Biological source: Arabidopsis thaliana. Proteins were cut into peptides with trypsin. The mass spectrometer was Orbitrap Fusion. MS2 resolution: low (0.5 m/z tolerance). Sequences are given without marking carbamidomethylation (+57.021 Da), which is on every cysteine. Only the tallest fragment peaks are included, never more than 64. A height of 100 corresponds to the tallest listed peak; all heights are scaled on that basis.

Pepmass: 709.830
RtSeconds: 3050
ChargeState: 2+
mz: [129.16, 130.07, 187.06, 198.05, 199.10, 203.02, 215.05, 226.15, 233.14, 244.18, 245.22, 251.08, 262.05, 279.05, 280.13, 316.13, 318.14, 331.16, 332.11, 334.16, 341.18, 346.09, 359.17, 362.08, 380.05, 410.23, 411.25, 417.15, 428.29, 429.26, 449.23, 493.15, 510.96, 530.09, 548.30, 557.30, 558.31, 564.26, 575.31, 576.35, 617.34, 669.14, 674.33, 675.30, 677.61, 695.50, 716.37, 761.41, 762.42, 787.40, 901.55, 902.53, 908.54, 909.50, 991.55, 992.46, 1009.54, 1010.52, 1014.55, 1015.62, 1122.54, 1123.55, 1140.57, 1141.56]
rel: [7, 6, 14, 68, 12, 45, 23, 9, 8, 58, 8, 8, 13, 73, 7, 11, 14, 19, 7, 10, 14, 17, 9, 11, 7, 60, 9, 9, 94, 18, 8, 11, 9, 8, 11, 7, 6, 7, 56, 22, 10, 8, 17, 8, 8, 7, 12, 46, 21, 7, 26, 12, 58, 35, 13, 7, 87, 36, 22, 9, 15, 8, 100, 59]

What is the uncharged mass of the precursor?
The expression (m/z − 1.00728) × 2 evaluates to 1417.645 Da.

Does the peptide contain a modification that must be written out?
The answer is yes: oxidation on M2.

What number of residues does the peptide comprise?
12 amino acid residues.

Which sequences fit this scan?
MM[Oxidation]MTFSVFPSPK
Posterior probability: 0.85
Other contenders: M[Oxidation]MMTFSVFPSPK [0.10]

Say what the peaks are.
244.18 → y2 +PK
331.16 → y3 +S
428.29 → y4 +P
575.31 → y5 +F
674.33 → y6 +V
761.41 → y7 +S
908.54 → y8 +F
1009.54 → y9 +T
1140.57 → y10 +M
279.05 → b2 +MM[Oxidation]
129.16 → y1-H2O
226.15 → y2-H2O
557.30 → y5-H2O
1122.54 → y10-H2O
262.05 → b2-NH3
493.15 → b4-H2O
251.08 → a2
410.23 → b3 or y4-H2O
991.55 → y9-H2O or b8
429.26 → y4 M+1
576.35 → y5 M+1
675.30 → y6 M+1
762.42 → y7 M+1
909.50 → y8 M+1
1010.52 → y9 M+1
1141.56 → y10 M+1

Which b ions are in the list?
b2.